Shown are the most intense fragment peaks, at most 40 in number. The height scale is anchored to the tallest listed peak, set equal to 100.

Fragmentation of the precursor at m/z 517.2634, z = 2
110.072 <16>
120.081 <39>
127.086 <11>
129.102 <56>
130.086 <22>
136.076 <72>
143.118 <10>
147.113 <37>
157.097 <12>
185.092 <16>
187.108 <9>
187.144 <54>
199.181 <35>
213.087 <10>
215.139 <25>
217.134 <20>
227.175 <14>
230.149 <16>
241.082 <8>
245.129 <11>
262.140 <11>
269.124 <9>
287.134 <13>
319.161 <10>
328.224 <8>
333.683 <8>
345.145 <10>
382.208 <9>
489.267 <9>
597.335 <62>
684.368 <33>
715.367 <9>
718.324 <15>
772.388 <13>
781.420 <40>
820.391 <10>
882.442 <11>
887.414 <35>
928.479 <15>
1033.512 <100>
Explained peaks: 120.081 = F immonium | 129.102 = y1-H2O | 130.086 = y1-NH3 | 147.113 = y1 | 262.140 = y2 | 319.161 = y3 | 715.367 = b5 | 772.388 = b6 | 820.391 = y7 | 887.414 = b7
Proposed sequence: [Carbamidomethyl]-RPWFAGDK
Conf.: moderate
Neutral mass: 1032.512 Da

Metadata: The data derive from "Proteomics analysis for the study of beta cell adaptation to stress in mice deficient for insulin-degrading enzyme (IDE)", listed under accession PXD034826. Sample origin: Mus musculus. Digestion of the proteins employed trypsin. Instrument = timsTOF. These are deconvoluted peaks, so an ion of higher charge, the precursor included, can appear at its 1+ m/z.